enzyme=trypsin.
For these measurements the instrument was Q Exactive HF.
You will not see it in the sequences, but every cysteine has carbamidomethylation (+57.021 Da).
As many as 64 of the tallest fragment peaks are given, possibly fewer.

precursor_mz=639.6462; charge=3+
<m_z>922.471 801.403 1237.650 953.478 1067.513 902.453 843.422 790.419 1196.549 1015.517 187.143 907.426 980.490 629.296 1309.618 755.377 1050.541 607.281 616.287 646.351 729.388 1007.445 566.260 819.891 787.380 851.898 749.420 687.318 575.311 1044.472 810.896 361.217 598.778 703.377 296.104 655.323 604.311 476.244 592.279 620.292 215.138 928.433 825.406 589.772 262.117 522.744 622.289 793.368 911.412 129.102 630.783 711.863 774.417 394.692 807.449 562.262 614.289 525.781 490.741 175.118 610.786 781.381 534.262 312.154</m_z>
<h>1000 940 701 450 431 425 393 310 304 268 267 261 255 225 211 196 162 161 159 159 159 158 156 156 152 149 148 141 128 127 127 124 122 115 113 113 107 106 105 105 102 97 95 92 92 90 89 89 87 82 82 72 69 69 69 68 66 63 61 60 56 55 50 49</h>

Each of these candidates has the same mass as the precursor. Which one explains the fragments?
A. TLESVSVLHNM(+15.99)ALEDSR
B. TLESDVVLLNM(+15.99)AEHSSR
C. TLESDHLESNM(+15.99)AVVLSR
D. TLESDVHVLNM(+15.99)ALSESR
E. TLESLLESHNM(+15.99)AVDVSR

TLESLLESHNM(+15.99)AVDVSR, choice E.

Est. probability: 99%
Fragment matches: 175.118 = y1; 187.143 = a2; 215.138 = b2; 361.217 = y3; 476.244 = y4; 522.744 = y9++; 534.262 = y10-CH4SO++; 566.260 = y10++; 575.311 = y5; 598.778 = y11-CH4SO++; 630.783 = y11++; 646.351 = y6; 655.323 = y12-CH4SO++; 687.318 = y12++; 729.388 = y7-CH4SO; 755.377 = y14-CH4SO++; 787.380 = y14++; 843.422 = y8-CH4SO; 851.898 = y15++; 907.426 = y8; 980.490 = y9-CH4SO; 1044.472 = y9; 1067.513 = y10-CH4SO